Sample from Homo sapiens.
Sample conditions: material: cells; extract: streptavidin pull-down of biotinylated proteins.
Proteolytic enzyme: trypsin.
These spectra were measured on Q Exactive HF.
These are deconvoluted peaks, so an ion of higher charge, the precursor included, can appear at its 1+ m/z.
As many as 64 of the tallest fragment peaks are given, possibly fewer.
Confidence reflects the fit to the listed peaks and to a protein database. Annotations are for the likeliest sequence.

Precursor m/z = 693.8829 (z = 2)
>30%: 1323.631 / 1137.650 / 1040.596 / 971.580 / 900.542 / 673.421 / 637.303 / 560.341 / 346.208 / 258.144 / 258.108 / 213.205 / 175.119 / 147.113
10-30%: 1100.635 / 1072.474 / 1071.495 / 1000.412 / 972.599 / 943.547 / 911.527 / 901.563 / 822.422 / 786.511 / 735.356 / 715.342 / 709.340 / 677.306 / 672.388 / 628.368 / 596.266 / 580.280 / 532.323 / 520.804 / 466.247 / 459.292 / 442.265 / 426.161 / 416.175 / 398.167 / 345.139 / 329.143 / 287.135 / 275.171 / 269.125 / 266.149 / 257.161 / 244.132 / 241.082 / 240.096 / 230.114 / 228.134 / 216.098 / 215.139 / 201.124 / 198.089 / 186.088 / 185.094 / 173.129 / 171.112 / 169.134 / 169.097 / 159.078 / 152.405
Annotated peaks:
673.421	y6
346.208	y3
560.341	y5
971.580	y9
147.113	y1
900.542	y8
258.144	y2-NH3
459.292	y4
275.171	y2
287.135	b3
257.161	y2-H2O
269.125	b3-H2O
329.143	int QEA
1100.635	y10
416.175	b4
786.511	y7
159.078	b2
345.139	int SQE
398.167	b4-H2O
442.265	y4-NH3
Leading candidate: ASQEANLLTLAQK [99%]
PTMs: none | Monoisotopic mass: 1385.7514 Da | Precursor error: -0.1 ppm | Cleavages seen: 11 of 12 | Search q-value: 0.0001 | Species: Homo sapiens